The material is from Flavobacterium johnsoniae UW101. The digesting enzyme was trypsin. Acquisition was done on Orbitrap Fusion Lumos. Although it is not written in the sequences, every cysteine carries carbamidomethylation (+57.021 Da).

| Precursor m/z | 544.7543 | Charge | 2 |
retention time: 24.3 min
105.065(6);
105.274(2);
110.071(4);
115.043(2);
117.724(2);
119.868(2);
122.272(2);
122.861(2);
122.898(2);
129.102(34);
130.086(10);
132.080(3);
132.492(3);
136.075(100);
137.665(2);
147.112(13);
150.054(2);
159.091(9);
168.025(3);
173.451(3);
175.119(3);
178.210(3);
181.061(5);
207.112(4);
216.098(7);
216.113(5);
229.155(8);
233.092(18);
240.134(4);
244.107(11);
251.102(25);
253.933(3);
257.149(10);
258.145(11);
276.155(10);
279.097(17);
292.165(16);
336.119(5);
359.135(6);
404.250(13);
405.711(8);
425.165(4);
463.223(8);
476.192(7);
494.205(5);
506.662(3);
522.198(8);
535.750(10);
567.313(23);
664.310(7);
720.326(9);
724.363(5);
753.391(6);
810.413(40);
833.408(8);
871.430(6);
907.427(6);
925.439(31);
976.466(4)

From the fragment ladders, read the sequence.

Precursor at m/z 544.7543 and 2+, hence neutral mass 1087.494 Da.

y series, read from the C-terminus, starting from water plus a proton (19.018):
y1 147.112: +128.094 = K
y2 276.155: +129.043 = E
y3 404.250: +128.095 = K
y4 567.313: +163.063 = Y
y5 753.391: +186.078 = W
y6 810.413: +57.022 = G
y7 925.439: +115.026 = D
Remainder from the last y ion to MH+: 163.06 = Y

b series | from N-terminus | start H+ (1.007):
b2 279.097: +278.090 = possibly D + Y, or F + M, or M + M(+15.99) (order not shown)
b3 336.119: +57.022 = G
b4 522.198: +186.079 = W

Match: YDGWYKEK, calculated mass 1087.497 Da.

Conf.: confident
Identified fragments: 129.102 = y1-H2O | 130.086 = y1-NH3 | 136.075 = immonium Y | 147.112 = y1 | 159.091 = immonium W | 216.113 = int GW-CO | 244.107 = int GW | 251.102 = a2 | 258.145 = y2-H2O | 276.155 = y2 | 279.097 = b2 | 292.165 = int YK | 336.119 = b3 | 359.135 = int DGW | 404.250 = y3 | 405.711 = y6^2 | 463.223 = y7^2 | 494.205 = a4 | 522.198 = b4 | 535.750 = p-H2O^2 | 567.313 = y4 | 753.391 = y5 | 810.413 = y6 | 907.427 = y7-H2O | 925.439 = y7